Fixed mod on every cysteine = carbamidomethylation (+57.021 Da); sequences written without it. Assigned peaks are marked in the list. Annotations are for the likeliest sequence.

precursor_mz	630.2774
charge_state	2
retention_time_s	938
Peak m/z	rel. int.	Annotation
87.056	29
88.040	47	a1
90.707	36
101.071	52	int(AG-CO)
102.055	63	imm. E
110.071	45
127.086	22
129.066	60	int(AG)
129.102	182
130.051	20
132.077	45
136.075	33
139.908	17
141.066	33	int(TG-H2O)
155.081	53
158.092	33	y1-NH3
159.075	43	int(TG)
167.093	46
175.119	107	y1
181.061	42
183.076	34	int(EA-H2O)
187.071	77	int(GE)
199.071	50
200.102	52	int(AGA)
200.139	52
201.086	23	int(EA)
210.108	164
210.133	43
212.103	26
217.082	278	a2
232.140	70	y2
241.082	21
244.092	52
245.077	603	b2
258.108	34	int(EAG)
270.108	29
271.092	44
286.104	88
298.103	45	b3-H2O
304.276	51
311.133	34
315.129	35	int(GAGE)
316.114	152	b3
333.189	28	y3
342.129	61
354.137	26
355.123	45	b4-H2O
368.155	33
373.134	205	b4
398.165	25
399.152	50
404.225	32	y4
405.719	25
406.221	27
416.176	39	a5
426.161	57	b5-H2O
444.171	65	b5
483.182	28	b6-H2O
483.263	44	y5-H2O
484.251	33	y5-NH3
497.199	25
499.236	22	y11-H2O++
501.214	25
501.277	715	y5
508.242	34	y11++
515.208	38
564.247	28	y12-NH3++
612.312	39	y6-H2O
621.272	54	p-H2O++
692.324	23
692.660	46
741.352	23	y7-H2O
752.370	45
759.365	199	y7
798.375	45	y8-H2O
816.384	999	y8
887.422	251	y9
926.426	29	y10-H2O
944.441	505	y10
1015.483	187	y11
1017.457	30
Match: DEAGAGEEPATGR (high, 99%)
PTMs: none
Theoretical neutral mass: 1258.5426 Da
Bonds covered: 10 of 12
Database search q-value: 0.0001
Source protein: glycine--tRNA ligase (TGGT1_256990, S7UYX0)
Position in protein: 305-317
Organism: Toxoplasma gondii
Observed mass: 1258.540 Da
Order not fixed by the main ion series: D1-E2

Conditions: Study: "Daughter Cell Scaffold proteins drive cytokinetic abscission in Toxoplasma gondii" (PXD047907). Species: Toxoplasma gondii GT1. The study characterises Daughter Cell Scaffold proteins (DCS1, DCS2, PP2A-B2/DCS3) needed for cytokinetic abscission in Toxoplasma gondii tachyzoites. HA-tagged auxin-degradable strains and the parental Tir1 strain were used in anti-HA co-immunoprecipitations, with input and bound fractions analysed by mass spectrometry to find interacting partners. Sample details: material: tachyzoites. The enzyme used for digestion was trypsin. Spectra were acquired on Q Exactive.